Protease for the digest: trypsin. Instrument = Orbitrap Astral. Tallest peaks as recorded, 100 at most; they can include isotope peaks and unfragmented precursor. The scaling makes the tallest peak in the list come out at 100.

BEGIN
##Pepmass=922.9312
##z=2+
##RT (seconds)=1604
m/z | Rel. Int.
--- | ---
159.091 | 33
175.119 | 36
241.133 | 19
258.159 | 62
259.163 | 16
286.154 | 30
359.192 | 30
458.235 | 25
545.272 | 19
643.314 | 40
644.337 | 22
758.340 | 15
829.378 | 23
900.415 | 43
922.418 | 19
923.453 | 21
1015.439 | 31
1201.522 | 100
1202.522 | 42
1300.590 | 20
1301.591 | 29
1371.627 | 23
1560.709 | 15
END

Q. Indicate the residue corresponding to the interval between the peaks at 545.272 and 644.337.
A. The distance between the peaks is 99.065, which fits the residue mass of valine (V), 99.068.

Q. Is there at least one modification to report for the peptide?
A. Modifications to report: none.

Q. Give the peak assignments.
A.
175.119: y1
458.235: y4
643.314: y6
758.340: y7
829.378: y8
900.415: y9
1015.439: y10
1201.522: y11
1300.590: y12
1371.627: y13
286.154: b2
545.272: b5
644.337: b6
258.159: a2
359.192: internal VSTA
159.091: W immonium
259.163: a2 isotope
1202.522: y11 isotope
1301.591: y12 isotope

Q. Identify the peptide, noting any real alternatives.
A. WVSTAVWDAADANPADR, probability 99%

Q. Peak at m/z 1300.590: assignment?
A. The ion observed at m/z 1300.590 is y12. It represents the last 12 residues (VWDAADANPADR), charge 1+.

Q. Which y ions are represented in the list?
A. y1, y4, y6, y7, y8, y9, y10, y11, y12 and y13.

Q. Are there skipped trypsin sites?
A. Missed sites: 0.

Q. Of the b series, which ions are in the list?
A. b2, b5 and b6.